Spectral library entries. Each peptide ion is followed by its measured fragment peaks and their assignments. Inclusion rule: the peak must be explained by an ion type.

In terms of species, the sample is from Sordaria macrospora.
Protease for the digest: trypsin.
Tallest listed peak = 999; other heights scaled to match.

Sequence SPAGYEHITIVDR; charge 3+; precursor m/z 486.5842
    110.071 (236) (Imm-H)
    136.076 (137) (Imm-Y)
    141.102 (86) (int(PA-CO))
    157.097 (444) (a2)
    169.097 (60) (int(PA))
    175.119 (284) (y1)
    185.092 (240) (b2)
    223.154 (37) (int(HI-CO))
    238.118 (44) (b3-H2O)
    249.097 (38) (int(EH-H2O))
    251.149 (38) (int(HI))
    256.129 (67) (b3)
    267.109 (71) (int(EH))
    273.119 (39) (y2-NH3)
    290.145 (31) (y2)
    292.128 (33) (int(AGY))
    389.217 (127) (y3)
    427.248 (204) (y7 2+)
    457.573 (171) (y12 3+)
    482.760 (41) (y8-H2O 2+)
    502.298 (178) (y4)
    518.225 (68) (int(PAGYE))
    573.296 (57) (y9 2+)
    603.344 (999) (y5)
    628.327 (53) (y11-H2O 2+)
    655.282 (158) (int(PAGYEH))
    685.852 (41) (y12 2+)
    716.430 (440) (y6)
    742.310 (47) (b7)
    853.487 (280) (y7)
    982.529 (163) (y8)
    1202.608 (416) (y10)
    1273.651 (690) (y11)
Assignment confidence: 99%

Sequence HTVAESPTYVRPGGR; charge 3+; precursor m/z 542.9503
    136.076 (117) (Imm-Y)
    171.113 (55) (int(VA))
    173.128 (110) (int(TV-CO))
    175.119 (120) (y1)
    201.087 (29) (int(AE))
    201.123 (47) (int(TV))
    211.119 (81) (a2)
    221.103 (32) (b2-H2O)
    239.114 (518) (b2)
    320.174 (28) (b3-H2O)
    386.215 (209) (y4)
    493.264 (32) (y9-NH3 2+)
    525.287 (31) (y5-NH3)
    607.281 (30) (b6-H2O)
    624.356 (56) (y6-NH3)
    787.411 (95) (y7-NH3)
    888.464 (33) (y8-NH3)
    985.519 (107) (y9-NH3)
    1002.545 (40) (y9)
    1089.574 (364) (y10)
    1218.617 (129) (y11)
    1289.660 (557) (y12)
    1388.724 (999) (y13)
    1489.775 (826) (y14)
Assignment confidence: 99%

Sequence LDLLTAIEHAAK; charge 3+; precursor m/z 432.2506
    129.103 (84) (y1-H2O)
    130.086 (82) (y1-NH3)
    145.097 (190) (y3 2+)
    147.113 (119) (y1)
    173.092 (125) (int(TA))
    187.143 (116) (int(LT-CO))
    197.129 (73) (int(LT-H2O))
    199.180 (411) (int(LL-CO))
    201.123 (779) (a2)
    209.103 (86) (int(HA))
    215.138 (121) (int(LT))
    227.175 (155) (int(LL))
    229.118 (786) (b2)
    289.187 (115) (y3)
    334.689 (71) (y6 2+)
    338.146 (69) (int(EHA))
    342.203 (121) (b3)
    370.208 (92) (y7 2+)
    409.182 (73) (int(EHAA))
    420.732 (114) (y8 2+)
    426.244 (260) (y4)
    451.228 (100) (int(AIEH))
    477.274 (77) (y9 2+)
    537.279 (79) (y5-H2O)
    555.289 (337) (y5)
    668.373 (519) (y6)
    739.410 (626) (y7)
    840.455 (999) (y8)
    953.543 (157) (y9)
Assignment confidence: 99%